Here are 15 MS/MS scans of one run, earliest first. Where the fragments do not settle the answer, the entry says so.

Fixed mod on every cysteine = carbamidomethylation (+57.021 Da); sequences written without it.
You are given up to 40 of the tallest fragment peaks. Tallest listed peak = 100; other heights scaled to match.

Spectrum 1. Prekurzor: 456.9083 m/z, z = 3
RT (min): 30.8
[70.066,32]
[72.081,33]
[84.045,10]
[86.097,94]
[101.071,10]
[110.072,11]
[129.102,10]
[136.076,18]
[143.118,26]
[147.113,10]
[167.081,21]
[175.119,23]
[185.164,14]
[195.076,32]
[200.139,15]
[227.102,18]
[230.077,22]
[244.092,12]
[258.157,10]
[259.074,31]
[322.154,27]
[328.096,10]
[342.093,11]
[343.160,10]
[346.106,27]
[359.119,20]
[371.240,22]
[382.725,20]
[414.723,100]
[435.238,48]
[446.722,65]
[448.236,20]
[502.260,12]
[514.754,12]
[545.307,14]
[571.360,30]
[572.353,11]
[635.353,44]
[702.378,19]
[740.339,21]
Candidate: NIIHGSDAIETAK [0.90]
Protein match: Nucleoside diphosphate kinase (ndk, P74494)
Protein's organism: Synechocystis sp.
Explained peaks: y1 at 147.113, y4 at 448.236, y10++ at 514.754, y1-H2O at 129.102, a2 at 200.139, E-H2O immonium at 84.045, L/I immonium at 86.097, H immonium at 110.072

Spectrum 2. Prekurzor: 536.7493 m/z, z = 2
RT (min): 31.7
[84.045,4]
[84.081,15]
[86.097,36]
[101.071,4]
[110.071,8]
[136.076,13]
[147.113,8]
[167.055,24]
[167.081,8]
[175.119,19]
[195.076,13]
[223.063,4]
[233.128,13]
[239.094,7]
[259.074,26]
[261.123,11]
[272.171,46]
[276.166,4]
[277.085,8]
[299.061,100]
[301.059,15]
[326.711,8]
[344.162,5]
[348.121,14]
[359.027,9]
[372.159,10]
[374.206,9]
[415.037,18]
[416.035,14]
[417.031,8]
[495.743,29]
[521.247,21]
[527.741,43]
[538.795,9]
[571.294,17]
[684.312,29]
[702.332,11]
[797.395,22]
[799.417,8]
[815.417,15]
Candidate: QM[+15.9949]IYNMTR [0.99]
Protein match: Polyribonucleotide nucleotidyltransferase (pnp, P72659)
Protein's organism: Synechocystis sp.
Explained peaks: y1 at 175.119, y2 at 276.166, y4 at 521.247, y5 at 684.312, y6 at 797.395, b2-NH3 at 259.074, b3-NH3 at 372.159, a1 at 101.071, precursor-H2O++ at 527.741, Q-NH3 immonium at 84.045, L/I immonium at 86.097, Y immonium at 136.076

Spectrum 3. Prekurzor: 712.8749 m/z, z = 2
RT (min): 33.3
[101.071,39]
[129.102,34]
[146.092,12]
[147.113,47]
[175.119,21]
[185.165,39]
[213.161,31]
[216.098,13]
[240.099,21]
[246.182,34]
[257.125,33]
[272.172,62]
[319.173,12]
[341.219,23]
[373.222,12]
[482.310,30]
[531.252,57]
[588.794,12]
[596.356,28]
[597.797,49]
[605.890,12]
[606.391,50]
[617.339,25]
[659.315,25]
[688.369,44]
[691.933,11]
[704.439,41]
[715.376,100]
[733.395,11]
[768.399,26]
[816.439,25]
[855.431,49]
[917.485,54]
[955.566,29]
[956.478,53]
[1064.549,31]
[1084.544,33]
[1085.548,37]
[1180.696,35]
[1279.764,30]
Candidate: LVQQTSGDNPLPR [0.99]
Protein match: Sll0148 protein (sll0148, P74453)
Protein's organism: Synechocystis sp.
Explained peaks: y1 at 175.119, y2 at 272.172, y4 at 482.310, y5 at 596.356, y7 at 768.399, y8 at 855.431, y9 at 956.478, y10 at 1084.544, b2 at 213.161, b3 at 341.219, y11-H2O++ at 597.797, a2 at 185.165, Q immonium at 101.071, y10 M+1 at 1085.548

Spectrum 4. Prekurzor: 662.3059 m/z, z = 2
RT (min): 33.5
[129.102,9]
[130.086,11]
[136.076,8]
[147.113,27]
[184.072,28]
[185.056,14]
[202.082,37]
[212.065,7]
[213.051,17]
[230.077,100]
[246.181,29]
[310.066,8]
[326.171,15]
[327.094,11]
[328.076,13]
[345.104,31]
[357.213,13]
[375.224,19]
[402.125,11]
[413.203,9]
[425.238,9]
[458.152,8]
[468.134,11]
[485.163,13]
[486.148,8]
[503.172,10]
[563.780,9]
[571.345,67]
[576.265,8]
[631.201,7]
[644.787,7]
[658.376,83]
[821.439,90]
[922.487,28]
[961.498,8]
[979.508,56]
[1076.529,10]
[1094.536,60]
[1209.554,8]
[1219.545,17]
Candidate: NDDGTYSPVEVK [0.99]
Protein match: Co-chaperonin GroES (groES, Q05971)
Protein's organism: Synechocystis sp.
Explained peaks: y1 at 147.113, y2 at 246.181, y3 at 375.224, y5 at 571.345, y6 at 658.376, y7 at 821.439, y8 at 922.487, y9 at 979.508, y10 at 1094.536, y11 at 1209.554, b2 at 230.077, b3 at 345.104, b4 at 402.125, b5 at 503.172, y1-H2O at 129.102, y1-NH3 at 130.086, y3-H2O at 357.213, y9-H2O at 961.498, y10-H2O at 1076.529, b2-H2O at 212.065, b2-NH3 at 213.051, b3-H2O at 327.094, b3-NH3 at 328.076, b5-H2O at 485.163, b5-NH3 at 486.148, a2 at 202.082, int PVE at 326.171, int SPVE at 413.203, int PVEV at 425.238, Y immonium at 136.076

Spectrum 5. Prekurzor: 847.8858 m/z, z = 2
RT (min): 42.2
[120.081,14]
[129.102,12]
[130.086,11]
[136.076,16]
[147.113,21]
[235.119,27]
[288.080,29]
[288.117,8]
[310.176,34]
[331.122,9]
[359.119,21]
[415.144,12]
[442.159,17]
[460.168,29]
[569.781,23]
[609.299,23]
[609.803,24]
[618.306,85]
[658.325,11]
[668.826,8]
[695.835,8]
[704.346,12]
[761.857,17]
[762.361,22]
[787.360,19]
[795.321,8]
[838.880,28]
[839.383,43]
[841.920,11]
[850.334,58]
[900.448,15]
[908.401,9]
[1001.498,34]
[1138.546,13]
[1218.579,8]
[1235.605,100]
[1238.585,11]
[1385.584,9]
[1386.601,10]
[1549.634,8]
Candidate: GDDATPHTIENSFYK [0.99]
Protein match: Slr1406 protein (slr1406, P73592)
Protein's organism: Synechocystis sp.
Explained peaks: y1 at 147.113, y2 at 310.176, y5 at 658.325, y6 at 787.360, y7 at 900.448, y8 at 1001.498, y9 at 1138.546, y9++ at 569.781, y10 at 1235.605, y10++ at 618.306, y11++ at 668.826, y12++ at 704.346, y13++ at 761.857, b3 at 288.080, b4 at 359.119, b5 at 460.168, b8 at 795.321, b9 at 908.401, b13 at 1385.584, y1-H2O at 129.102, y1-NH3 at 130.086, y10-NH3 at 1218.579, y10-H2O++ at 609.299, y10-NH3++ at 609.803, y12-NH3++ at 695.835, b5-H2O at 442.159, a4 at 331.122, precursor-H2O++ at 838.880, precursor-NH3++ at 839.383, int PH at 235.119, int DAT at 288.117, F immonium at 120.081, Y immonium at 136.076, y13++ M+1 at 762.361

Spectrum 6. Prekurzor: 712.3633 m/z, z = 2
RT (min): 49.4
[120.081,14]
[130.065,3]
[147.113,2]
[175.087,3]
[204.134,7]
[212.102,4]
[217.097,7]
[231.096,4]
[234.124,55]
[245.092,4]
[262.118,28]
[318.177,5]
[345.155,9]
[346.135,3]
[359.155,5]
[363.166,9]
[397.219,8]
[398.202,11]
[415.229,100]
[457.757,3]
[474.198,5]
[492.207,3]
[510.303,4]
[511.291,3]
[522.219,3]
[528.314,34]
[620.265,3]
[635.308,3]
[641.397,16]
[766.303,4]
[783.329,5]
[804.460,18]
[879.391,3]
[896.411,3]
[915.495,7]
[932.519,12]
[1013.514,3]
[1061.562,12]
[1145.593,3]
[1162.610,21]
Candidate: NFTEQYILPNGK [0.99]
Protein match: Adenosylhomocysteinase (ahcY, P74008)
Protein's organism: Synechocystis sp.
Explained peaks: y1 at 147.113, y2 at 204.134, y3 at 318.177, y4 at 415.229, y5 at 528.314, y6 at 641.397, y7 at 804.460, y8 at 932.519, y9 at 1061.562, y10 at 1162.610, b2 at 262.118, b3 at 363.166, b4 at 492.207, b5 at 620.265, b6 at 783.329, b7 at 896.411, y4-H2O at 397.219, y4-NH3 at 398.202, y5-NH3 at 511.291, y8-NH3 at 915.495, b2-NH3 at 245.092, b3-H2O at 345.155, b4-H2O at 474.198, b6-NH3 at 766.303, b7-NH3 at 879.391, a2 at 234.124, int PN at 212.102, int TE at 231.096, int TEQ at 359.155, int TEQY at 522.219, F immonium at 120.081

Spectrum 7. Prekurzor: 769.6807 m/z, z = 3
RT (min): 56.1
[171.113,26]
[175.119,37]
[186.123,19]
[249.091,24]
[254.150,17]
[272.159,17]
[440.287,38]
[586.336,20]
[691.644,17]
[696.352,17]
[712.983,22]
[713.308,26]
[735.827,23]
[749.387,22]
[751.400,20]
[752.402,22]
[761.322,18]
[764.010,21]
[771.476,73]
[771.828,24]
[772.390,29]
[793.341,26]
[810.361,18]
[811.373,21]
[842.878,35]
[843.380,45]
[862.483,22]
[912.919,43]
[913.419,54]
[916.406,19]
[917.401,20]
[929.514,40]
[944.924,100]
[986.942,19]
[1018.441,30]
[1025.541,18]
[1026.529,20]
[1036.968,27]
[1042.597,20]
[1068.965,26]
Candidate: GITM[+15.9949]GFVDLM[+15.9949]REDYVEEDR [0.99]
Protein match: Ribulose bisphosphate carboxylase large chain (cbbL, P54205)
Protein's organism: Synechocystis sp.
Explained peaks: y1 at 175.119, y6 at 810.361, y11++ at 735.827, y12++ at 793.341, y13++ at 842.878, y14++ at 916.406, y16++ at 1018.441, y17++ at 1068.965, b2 at 171.113, b3 at 272.159, b16++ at 944.924, y17-CH4SO++ at 1036.968, b3-H2O at 254.150, precursor-NH3+++ at 764.010, y13++ M+1 at 843.380

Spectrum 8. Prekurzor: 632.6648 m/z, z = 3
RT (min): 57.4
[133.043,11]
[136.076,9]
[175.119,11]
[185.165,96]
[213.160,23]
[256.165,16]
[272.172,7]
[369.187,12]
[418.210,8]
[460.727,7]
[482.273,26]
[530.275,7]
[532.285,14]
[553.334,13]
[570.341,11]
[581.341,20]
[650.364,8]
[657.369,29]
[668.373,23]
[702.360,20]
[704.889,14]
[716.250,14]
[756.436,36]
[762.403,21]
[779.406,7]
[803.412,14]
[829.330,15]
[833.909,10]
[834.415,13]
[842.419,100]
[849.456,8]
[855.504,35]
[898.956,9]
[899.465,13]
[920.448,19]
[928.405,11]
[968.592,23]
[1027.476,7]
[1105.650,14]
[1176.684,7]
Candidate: VICDTMAHLVVSGQLPR [0.99]
Protein match: Guanidine hydrolase (gdmH, P73270)
Protein's organism: Synechocystis sp.
Explained peaks: y1 at 175.119, y2 at 272.172, y5 at 570.341, y6 at 657.369, y7 at 756.436, y8 at 855.504, y9 at 968.592, y10 at 1105.650, y11 at 1176.684, y13++ at 704.889, y14++ at 762.403, y15++ at 842.419, y16++ at 898.956, b2 at 213.160, b8 at 928.405, y15-NH3++ at 833.909, a2 at 185.165, C(cam) immonium at 133.043, y15-NH3++ M+1 at 834.415, y16++ M+1 at 899.465

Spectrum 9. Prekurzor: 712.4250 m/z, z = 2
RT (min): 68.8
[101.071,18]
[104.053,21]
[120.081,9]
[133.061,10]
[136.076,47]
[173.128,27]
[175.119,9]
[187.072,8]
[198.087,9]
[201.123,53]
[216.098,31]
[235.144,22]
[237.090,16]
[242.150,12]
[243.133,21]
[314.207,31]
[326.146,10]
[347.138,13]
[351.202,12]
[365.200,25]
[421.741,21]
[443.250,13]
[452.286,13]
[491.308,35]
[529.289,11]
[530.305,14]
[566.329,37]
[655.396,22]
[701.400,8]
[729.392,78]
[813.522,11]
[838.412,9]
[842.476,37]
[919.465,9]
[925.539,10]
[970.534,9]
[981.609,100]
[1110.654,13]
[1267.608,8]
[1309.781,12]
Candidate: SILEPAGALAIAGLK [0.90]
Protein match: L-threonine dehydratase (ilvA, P73375)
Protein's organism: Synechocystis sp.
Explained peaks: y9 at 813.522, y11 at 981.609, y11++ at 491.308, y12 at 1110.654, b2 at 201.123, b3 at 314.207, b4 at 443.250, a2 at 173.128, int GAL at 242.150

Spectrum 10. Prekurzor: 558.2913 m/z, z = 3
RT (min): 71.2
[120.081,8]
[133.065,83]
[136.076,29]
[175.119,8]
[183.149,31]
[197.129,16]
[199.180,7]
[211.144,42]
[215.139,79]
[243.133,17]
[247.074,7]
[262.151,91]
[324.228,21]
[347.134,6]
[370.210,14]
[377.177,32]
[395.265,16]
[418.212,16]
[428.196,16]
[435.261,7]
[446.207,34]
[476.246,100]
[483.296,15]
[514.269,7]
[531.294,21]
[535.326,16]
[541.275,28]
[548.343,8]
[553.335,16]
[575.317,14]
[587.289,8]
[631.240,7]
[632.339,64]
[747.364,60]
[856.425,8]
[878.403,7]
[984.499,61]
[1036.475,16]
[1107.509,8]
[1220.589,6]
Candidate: EIPIIASAMDGVVDSR [0.99]
Protein match: IMP dehydrogenase subunit (guaB, P73853)
Protein's organism: Synechocystis sp.
Explained peaks: y1 at 175.119, y2 at 262.151, y3 at 377.177, y4 at 476.246, y5 at 575.317, y6 at 632.339, y7 at 747.364, y8 at 878.403, y10 at 1036.475, y11 at 1107.509, y12 at 1220.589, b2 at 243.133, b4-H2O at 435.261, b5-H2O at 548.343, a2 at 215.139, int IP-CO at 183.149, int IP at 211.144, int MD at 247.074, int IPI at 324.228, int PIIA at 395.265, int PIIASA at 553.335

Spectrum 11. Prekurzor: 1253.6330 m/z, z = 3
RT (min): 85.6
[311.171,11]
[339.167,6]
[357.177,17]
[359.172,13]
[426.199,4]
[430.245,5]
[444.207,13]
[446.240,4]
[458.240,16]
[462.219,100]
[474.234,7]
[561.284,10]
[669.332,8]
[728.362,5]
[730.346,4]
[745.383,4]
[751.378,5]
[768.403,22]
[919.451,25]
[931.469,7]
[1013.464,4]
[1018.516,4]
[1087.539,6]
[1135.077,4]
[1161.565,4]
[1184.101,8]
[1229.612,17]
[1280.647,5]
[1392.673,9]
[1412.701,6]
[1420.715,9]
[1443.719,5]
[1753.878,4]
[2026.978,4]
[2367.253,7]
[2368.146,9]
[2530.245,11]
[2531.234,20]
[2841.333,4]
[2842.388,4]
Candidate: IDIANFALNDPNTIREDIQNVYPNVPNFVPSATS [0.60]
Explained peaks: y5 at 462.219, y6 at 561.284, y9 at 919.451, y10 at 1018.516, y12 at 1229.612, y13 at 1392.673, b7 at 745.383, b10 at 1087.539, b21++ at 1184.101, b22 at 2530.245, b25++ at 1420.715, y5-H2O at 444.207, b7-NH3 at 728.362, int PNV at 311.171, int DIQ at 357.177, int PNF at 359.172, int IANF at 446.240, int VPNF at 458.240, int NVYP at 474.234, int PNVPNF at 669.332, b22 M+1 at 2531.234

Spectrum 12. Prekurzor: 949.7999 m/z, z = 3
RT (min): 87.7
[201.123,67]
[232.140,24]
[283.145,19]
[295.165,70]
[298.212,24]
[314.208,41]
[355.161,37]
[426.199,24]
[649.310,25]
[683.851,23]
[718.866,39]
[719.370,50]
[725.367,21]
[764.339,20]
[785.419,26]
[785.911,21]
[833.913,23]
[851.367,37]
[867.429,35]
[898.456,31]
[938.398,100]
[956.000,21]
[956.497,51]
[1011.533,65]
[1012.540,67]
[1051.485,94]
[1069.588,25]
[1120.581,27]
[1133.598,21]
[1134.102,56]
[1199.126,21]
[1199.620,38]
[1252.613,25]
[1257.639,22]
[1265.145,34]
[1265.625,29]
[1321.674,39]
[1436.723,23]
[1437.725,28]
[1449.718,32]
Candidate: ETIAAEDILHDLGAFSIISSDSQAMGR [0.90]
Protein match: Urease subunit alpha (ureC, P73061)
Protein's organism: Synechocystis sp.
Explained peaks: y2 at 232.140, y6 at 649.310, y7 at 764.339, y8 at 851.367, y9 at 938.398, y10 at 1051.485, y24++ at 1252.613, b9 at 956.497, b12 at 1321.674, b14 at 1449.718, b14++ at 725.367, int SII at 314.208

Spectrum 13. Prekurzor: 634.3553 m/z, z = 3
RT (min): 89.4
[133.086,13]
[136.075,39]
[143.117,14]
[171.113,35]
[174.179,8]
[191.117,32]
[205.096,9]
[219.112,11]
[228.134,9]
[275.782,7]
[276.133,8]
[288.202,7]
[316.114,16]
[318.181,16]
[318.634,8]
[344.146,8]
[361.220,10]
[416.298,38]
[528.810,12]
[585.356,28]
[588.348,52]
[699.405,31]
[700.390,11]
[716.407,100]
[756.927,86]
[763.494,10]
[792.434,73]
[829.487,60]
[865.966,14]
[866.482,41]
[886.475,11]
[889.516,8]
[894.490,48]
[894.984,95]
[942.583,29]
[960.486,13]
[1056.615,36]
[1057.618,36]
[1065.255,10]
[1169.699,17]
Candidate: LGFADEVLNLIQGDLRK [0.99]
Protein match: Flotillin family inner membrane protein sll1021 (sll1021, P72929)
Protein's organism: Synechocystis sp.
Explained peaks: y3 at 416.298, y5 at 588.348, y6 at 716.407, y7 at 829.487, y8 at 942.583, y9 at 1056.615, y9++ at 528.810, y10 at 1169.699, y10++ at 585.356, y12++ at 699.405, y13++ at 756.927, y14++ at 792.434, y15++ at 865.966, y16++ at 894.490, b2 at 171.113, b3 at 318.181, a2 at 143.117, int FA-CO at 191.117, int GF at 205.096, int FA at 219.112, int LN at 228.134, int GFA at 276.133, int ADE at 316.114, int DEV at 344.146, y16++ M+1 at 894.984, y9 M+1 at 1057.618

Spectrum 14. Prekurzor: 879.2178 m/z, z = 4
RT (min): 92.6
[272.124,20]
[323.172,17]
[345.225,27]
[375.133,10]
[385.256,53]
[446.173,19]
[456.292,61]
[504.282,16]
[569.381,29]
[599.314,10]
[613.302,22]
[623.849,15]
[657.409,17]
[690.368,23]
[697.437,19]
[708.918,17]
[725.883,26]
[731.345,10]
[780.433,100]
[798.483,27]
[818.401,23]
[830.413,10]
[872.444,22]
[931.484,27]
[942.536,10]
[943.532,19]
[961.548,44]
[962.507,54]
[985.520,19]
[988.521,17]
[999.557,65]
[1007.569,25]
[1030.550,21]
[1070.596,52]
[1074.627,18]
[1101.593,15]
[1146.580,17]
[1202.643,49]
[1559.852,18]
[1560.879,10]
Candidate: LSQEATELINEGINLTVEPPQYLYTQLAPLR [0.90]
Protein match: Slr1258 protein (slr1258, P73798)
Protein's organism: Synechocystis sp.
Explained peaks: y3 at 385.256, y4 at 456.292, y5 at 569.381, y6 at 697.437, y7 at 798.483, y8 at 961.548, y9 at 1074.627, y13 at 1559.852, y13++ at 780.433, b8 at 872.444, b9 at 985.520, y8-H2O at 943.532, int PPQ at 323.172

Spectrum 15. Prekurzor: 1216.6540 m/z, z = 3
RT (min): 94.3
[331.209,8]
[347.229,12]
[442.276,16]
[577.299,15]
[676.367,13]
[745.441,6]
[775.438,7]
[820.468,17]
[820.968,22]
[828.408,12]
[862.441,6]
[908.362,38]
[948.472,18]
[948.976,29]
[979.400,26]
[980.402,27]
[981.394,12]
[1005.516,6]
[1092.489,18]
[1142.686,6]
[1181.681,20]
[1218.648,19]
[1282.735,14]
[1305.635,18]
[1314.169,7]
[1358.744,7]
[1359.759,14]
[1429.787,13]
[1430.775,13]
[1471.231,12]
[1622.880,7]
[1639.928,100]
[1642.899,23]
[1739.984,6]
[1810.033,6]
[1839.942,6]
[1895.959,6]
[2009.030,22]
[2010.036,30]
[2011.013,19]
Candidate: IQFCAPNQRPIEAELAGLPLADTGQVLGDLISLK [0.60]
Explained peaks: y3 at 347.229, y7 at 745.441, y11 at 1142.686, y13 at 1358.744, y14 at 1429.787, y16 at 1639.928, y16++ at 820.468, y18 at 1810.033, b17 at 1895.959, b17++ at 948.472, b18 at 2009.030, y16-NH3 at 1622.880, y16++ M+1 at 820.968, b17++ M+1 at 948.976, b18 M+1 at 2010.036

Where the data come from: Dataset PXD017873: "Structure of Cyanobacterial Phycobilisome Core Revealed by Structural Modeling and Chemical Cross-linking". Biological source: Synechocystis sp. PCC 6803 substr. GT-S. Phycobilisome core was cross-linked with BS3-H12/D12 (10-, 50- or 100-fold excess), quenched with Tris, desalted and acetone precipitated. It was reduced with TCEP, alkylated with iodoacetamide and digested with Lys-C and trypsin, then analysed by LC-MS/MS on a Q Exactive HF. Conditions of this sample: treatment: BS3 chemical cross-linking. Proteins were cut into peptides with trypsin. Source instrument: Q Exactive HF.